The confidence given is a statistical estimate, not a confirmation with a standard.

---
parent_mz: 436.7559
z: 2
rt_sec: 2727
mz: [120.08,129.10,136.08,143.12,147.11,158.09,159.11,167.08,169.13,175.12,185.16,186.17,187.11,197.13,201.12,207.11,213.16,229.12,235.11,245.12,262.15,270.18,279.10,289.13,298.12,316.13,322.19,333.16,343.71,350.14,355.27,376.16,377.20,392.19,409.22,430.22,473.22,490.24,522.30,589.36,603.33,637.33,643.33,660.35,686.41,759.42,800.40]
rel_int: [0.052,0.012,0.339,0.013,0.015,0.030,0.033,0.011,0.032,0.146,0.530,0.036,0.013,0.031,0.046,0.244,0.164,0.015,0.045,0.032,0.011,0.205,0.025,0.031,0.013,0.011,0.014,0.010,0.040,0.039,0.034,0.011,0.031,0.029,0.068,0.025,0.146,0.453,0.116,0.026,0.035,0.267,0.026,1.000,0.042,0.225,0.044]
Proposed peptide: IVGLPSMR (high, 99%)
Mods: none | Molecular formula: C38H69N11O10S | Monoisotopic mass: 871.4950 Da | Precursor mass error: +2.6 ppm | Intensity explained: 52% | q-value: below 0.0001 | Source protein: Nitrous-oxide reductase (nosZ, Q576Z2) | Protein positions: 78-85 | Organism: Brucella abortus | Residues whose order the peaks leave open: P5-M7
What each peak is: 158.09: y1-NH3; 175.12: y1; 213.16: b2; 270.18: b3; 289.13: y2-NH3; 298.12: internal PSM-H2O; 316.13: internal PSM; 376.16: y3-NH3; 473.22: y4-NH3; 490.24: y4; 603.33: y5; 643.33: y6-NH3; 660.35: y6; 759.42: y7
Probably co-isolated: AYDIFSR [z=2] - 235.11: b2; 262.15: y2; 350.14: b3; 409.22: y3; 522.30: y4; 637.33: y5; 800.40: y6

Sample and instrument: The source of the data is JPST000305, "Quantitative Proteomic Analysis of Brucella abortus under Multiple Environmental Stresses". Source organism: Brucella abortus. Digested with trypsin. Instrument used: Q Exactive.